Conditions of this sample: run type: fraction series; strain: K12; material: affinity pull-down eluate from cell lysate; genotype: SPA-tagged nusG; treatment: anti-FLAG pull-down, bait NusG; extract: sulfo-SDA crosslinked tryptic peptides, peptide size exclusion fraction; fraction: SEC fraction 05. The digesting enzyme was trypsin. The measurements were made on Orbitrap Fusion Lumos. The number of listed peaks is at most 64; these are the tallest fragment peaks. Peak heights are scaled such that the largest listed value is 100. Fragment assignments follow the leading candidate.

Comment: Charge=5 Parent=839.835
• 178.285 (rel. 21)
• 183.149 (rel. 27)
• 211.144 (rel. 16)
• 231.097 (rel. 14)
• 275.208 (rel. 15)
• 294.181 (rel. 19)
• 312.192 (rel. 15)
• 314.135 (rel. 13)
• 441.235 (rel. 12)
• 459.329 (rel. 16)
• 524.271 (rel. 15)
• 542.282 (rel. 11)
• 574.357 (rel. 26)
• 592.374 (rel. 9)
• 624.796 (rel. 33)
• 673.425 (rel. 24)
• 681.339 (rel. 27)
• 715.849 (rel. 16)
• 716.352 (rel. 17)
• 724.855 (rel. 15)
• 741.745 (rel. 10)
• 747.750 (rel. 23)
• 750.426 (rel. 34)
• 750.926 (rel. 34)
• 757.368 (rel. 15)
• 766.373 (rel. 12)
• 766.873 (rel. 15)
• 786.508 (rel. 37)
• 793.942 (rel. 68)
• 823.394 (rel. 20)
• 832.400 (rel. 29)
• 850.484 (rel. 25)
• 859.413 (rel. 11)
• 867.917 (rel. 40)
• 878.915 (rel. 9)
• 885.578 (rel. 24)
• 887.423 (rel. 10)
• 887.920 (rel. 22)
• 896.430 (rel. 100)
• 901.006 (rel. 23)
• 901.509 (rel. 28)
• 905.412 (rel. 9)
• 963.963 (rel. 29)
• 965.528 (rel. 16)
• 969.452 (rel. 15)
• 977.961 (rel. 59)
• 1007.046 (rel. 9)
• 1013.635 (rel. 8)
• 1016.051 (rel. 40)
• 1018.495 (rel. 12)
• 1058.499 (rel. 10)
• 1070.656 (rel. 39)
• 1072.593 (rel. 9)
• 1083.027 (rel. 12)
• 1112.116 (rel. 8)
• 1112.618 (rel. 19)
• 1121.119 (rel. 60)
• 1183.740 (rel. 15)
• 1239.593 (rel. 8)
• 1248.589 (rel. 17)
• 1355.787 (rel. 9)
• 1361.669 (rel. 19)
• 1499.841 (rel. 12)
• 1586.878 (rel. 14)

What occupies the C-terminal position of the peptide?
K, that is, lysine.

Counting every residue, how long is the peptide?
Length: 40 residues.

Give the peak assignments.
896.430 -> b17²⁺ | 793.942 -> y16²⁺ | 1121.119 -> y22²⁺ | 977.961 -> b18²⁺ | 1016.051 -> y20²⁺ | 867.917 -> b16²⁺ | 1070.656 -> y10 | 786.508 -> y7 | 750.926 -> y15²⁺ iso1 | 750.426 -> y15²⁺ | 624.796 -> b11²⁺ | 832.400 -> b15²⁺ | 901.509 -> y18²⁺ iso1 | 681.339 -> b12²⁺ | 183.149 -> int. PI-CO | 574.357 -> y5 | 850.484 -> y17²⁺ | 673.425 -> y6 | 885.578 -> y8 | 901.006 -> y18²⁺ | 747.750 -> y22³⁺ | 887.920 -> b17-NH3²⁺ | 823.394 -> b15-H2O²⁺ | 294.181 -> int. PIT-H2O | 1361.669 -> b12 | 1112.618 -> y22-H2O²⁺ iso1 | 716.352 -> b13-H2O²⁺ iso1 | 1248.589 -> b11 | 965.528 -> y19²⁺ | 459.329 -> y4 | 715.849 -> b13-H2O²⁺ | 211.144 -> int. PI | 724.855 -> b13²⁺ | 275.208 -> y2 | 312.192 -> int. PIT | 1183.740 -> y11 | 969.452 -> b18-NH3²⁺ | 766.873 -> b14-H2O²⁺ iso1 | 231.097 -> int. ET | 1586.878 -> y16 | 1083.027 -> b20²⁺ | 1018.495 -> b9 | 1499.841 -> y15 | 766.373 -> b14-H2O²⁺ | 441.235 -> int. PITE | 542.282 -> int. PITET | 859.413 -> b16-NH3²⁺ | 887.423 -> b17-H2O²⁺ | 1072.593 -> y21²⁺ | 1355.787 -> y13 | 905.412 -> b8 | 592.374 -> y11²⁺ | 1007.046 -> y20-H2O²⁺ | 1013.635 -> y9 | 1239.593 -> b23-H2O²⁺ | 1112.116 -> y22-H2O²⁺

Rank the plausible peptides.
- ISEETHHALTELSTNAGYPITETLSGSGDLGQVLVDAIKK: almost certain, 99%

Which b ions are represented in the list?
b8, b9, b11, b12, b13, b15, b16, b17, b18 and b20.

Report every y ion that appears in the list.
y2, y4, y5, y6, y7, y8, y9, y10, y11, y13, y15, y16, y17, y18, y19, y20, y21 and y22.

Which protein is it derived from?
Universal stress protein A (uspA, P0AED2), residues 62 to 101.